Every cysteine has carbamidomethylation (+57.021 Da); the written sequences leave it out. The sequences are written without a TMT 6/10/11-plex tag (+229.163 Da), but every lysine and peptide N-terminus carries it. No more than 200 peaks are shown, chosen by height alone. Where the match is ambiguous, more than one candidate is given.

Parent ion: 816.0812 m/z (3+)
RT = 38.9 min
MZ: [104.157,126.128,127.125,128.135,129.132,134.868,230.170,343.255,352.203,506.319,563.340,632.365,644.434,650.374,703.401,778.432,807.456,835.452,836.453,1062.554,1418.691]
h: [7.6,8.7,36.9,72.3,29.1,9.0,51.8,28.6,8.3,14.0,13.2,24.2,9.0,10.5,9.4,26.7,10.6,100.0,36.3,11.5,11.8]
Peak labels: y7 1062.55, b1 343.26, b2 506.32, b3 563.34, b4 650.37, b6 778.43, b7 835.45, b4-H2O 632.37, b5-H2O 703.40, a7 807.46, whole tag 230.17, reporter 126.13, reporter 127.13, reporter 128.14, reporter 129.13, b7 isotope 836.45
Proposed peptide: LYGSAGGPPPEEAEEKDEL (confidence 0.90)
PTMs: only the fixed ones
Chemical formula: C102[13C]8H170N22[15N]2O38
Precursor error: -4.1 ppm
Intensity explained: 91%
Protein: Endoplasmic reticulum chaperone BIP (hspa5, Q7SZD3)
Position in protein: 632-650
Observed mass: 2445.222 Da
Order taken from the database: A5-G6, P8-E12, A13-L19

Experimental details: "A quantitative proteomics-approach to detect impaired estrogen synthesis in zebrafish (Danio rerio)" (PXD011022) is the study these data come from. The analysed material came from Danio rerio. The sample: material: testis; time: 21 days exposure. Digestion protease: trypsin. Analysis was carried out on Q Exactive.